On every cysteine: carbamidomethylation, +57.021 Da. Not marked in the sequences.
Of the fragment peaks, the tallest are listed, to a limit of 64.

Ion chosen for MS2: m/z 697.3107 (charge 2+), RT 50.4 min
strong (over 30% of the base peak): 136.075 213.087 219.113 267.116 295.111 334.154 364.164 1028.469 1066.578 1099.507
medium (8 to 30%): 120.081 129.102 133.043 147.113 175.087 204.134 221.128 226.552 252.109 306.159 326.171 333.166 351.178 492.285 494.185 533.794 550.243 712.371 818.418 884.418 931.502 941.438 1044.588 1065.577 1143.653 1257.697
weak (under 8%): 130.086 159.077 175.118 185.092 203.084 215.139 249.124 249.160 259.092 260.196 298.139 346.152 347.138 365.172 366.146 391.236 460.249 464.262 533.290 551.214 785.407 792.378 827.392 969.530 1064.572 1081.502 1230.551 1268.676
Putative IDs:
* YMASGGDGYTMLK (almost certain, 99%)
Mods: none
Molecular formula: C60H92N14O20S2
Monoisotopic mass: 1392.6054 Da
Mass error: +1.1 ppm
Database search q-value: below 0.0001
Protein match: 5'-nucleotidase/2',3'-cyclic phosphodiesterase-like hydrolase (Ferpe_0915, H9UBY3)
Protein positions: 457-469
Organism: Fervidobacterium pennivorans
Precursor neutral mass: 1392.607 Da
Termini: one end was not made by the enzyme
Order not shown by the fragments: G8-Y9
Peak labels: 129.102 = y1-H2O, 130.086 = y1-NH3, 136.075 = imm. Y, 147.113 = y1, 260.196 = y2, 267.116 = a2, 295.111 = b2, 347.138 = int(MASG), 366.146 = b3, 391.236 = y3, 492.285 = y4, 712.371 = y6, 827.392 = y7, 884.418 = y8, 941.438 = y9, 1028.469 = y10, 1081.502 = y11-H2O, 1099.507 = y11, 1230.551 = y12

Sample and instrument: The sample analysed here came from Fervidobacterium pennivorans DSM 9078. Recorded for this sample: strain: DSM 9078; genome: CP003260. Proteins were subjected to digestion with trypsin. Acquisition was done on Orbitrap Exploris 480.